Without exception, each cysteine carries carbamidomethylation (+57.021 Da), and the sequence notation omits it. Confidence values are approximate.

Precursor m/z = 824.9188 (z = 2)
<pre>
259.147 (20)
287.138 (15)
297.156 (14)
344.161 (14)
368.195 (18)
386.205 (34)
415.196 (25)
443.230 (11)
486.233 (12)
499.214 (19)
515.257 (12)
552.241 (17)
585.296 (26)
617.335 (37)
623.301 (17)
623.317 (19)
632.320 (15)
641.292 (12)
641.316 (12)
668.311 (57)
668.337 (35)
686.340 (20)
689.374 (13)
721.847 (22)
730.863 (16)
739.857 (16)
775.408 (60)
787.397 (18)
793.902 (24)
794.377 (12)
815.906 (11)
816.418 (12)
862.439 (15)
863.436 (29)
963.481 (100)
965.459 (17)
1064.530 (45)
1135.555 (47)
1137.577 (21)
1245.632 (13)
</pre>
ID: VASGAQATTSSAQAATAR [90%]
Modifications: none | Theoretical neutral mass: 1647.8176 Da | Explained intensity: 60% | Cleavages seen: 8 of 17 | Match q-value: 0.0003 | Species: Chlamydomonas reinhardtii | Order taken from the database: V1-A2, S3-A5, S11-A12, Q13-R18
What each peak is:
y6: 617.34
y8: 775.41
y9: 862.44
y10: 963.48
y11: 1064.53
y12: 1135.56
y13²⁺: 632.32
y16²⁺: 739.86
b5: 386.21
b7: 585.30
b8: 686.34
b9: 787.40
y13-H2O: 1245.63
y13-H2O²⁺: 623.32
y16-H2O²⁺: 730.86
b4-H2O: 297.16
b5-H2O: 368.20
b8-H2O: 668.34
prec-H2O²⁺: 815.91
prec-NH3²⁺: 816.42

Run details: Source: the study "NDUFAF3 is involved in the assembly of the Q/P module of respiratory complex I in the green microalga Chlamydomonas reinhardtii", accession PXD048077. Sample from Chlamydomonas reinhardtii. Recorded for this sample: material: purified mitochondria; extract: immunoprecipitation eluate. Digestion was done with trypsin. Instrument of acquisition: Q Exactive.